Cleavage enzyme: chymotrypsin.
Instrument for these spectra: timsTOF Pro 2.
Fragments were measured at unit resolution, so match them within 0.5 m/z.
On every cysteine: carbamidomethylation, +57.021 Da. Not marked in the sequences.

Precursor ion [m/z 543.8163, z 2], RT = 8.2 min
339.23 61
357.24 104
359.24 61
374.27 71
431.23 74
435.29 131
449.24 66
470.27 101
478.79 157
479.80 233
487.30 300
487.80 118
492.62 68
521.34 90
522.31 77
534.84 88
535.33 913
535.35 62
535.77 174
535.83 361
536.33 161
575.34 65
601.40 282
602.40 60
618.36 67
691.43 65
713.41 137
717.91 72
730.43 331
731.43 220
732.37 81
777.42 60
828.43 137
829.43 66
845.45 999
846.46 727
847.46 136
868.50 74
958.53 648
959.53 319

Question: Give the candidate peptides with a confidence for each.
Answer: KLDEARKNL - very high, 99%

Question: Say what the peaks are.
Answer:
374.27,y3
601.40,y5
730.43,y6
845.45,y7
958.53,y8
479.80,y8^2
357.24,b3
713.41,b6
828.43,y7-17
339.23,b3-18
534.84,p-18^2
535.77,p-17^2
602.40,y5 isotope
829.43,y7-17 isotope
959.53,y8 isotope

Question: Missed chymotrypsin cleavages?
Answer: 1, on the C-terminal side of L2.